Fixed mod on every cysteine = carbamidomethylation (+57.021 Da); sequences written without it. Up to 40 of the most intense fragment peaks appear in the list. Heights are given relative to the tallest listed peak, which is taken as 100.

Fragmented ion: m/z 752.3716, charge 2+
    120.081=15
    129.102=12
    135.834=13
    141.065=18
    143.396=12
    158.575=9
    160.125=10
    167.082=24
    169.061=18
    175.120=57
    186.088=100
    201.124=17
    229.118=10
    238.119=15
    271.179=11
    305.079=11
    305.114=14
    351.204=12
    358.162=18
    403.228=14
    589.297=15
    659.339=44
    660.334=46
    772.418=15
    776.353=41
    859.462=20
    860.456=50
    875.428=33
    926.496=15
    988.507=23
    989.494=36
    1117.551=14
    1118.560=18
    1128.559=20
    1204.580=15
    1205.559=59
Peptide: ANLSEESLAAN[Deamidated]VER
Conf.: 98%
Error: +4.9 ppm
Bond coverage: 8 of 13
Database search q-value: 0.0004
Source protein: 60S ribosomal protein L13 (SMACR_12601, A0A8S8ZXY5)
Residues whose order the peaks leave open: A1-N2, S4-E5, S7-L8, A10-N11, V12-E13
Explained peaks: {"b2-NH3+": 169.06, "y1+": 175.12, "b2+": 186.09, "LS internal": 201.12, "VE internal": 229.12, "a3+": 271.18, "y3+": 403.23, "y5+": 589.30, "y6+": 660.33, "y8+": 860.46, "y9+": 989.49, "y11+": 1205.56}

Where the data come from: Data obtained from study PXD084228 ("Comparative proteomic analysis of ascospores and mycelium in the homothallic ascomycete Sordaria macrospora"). organism=Sordaria macrospora. Sample details: genotype: wild type; medium: SWG medium. The digestion used trypsin. Data were collected with HCD fragmentation on Q Exactive HF.